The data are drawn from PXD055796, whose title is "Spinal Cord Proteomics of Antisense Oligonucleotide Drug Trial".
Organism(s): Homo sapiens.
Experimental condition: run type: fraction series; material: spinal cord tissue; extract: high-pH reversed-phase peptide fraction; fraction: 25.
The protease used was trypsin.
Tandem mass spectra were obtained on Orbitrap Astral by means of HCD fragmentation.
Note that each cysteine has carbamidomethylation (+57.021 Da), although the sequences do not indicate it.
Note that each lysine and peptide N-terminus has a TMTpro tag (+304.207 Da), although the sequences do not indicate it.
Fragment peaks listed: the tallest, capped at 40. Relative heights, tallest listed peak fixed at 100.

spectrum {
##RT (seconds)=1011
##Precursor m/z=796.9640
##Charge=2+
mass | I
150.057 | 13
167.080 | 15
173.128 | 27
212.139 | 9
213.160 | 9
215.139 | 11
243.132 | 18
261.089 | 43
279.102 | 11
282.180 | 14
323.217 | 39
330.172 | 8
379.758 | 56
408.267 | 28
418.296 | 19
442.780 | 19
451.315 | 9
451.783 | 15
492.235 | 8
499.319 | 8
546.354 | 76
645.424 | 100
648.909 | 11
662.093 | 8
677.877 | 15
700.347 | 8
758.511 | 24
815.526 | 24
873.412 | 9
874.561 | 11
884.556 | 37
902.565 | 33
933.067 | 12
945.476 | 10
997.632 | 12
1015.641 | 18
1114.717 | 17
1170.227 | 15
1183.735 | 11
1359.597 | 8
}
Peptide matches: {"IQVLGSLVSLEM": "secure"}
Calculated monoisotopic mass: 1591.9180 Da
Explained intensity: 58%
Backbone bonds with an ion: 10 of 11
Species: Homo sapiens
Measured neutral mass: 1591.913 Da
Residues the ladder does not order: S9-L10
Interpreted peaks: 150.057 [y1], 213.160 [VL internal], 215.139 [LE-CO internal], 243.132 [LE internal], 261.089 [y2-H2O], 279.102 [y2], 418.296 [b1], 546.354 [b2], 645.424 [b3], 758.511 [b4], 815.526 [b5], 874.561 [a6], 884.556 [b6-H2O], 902.565 [b6], 997.632 [b7-H2O], 1015.641 [b7], 1114.717 [b8], 1183.735 [b9-H2O]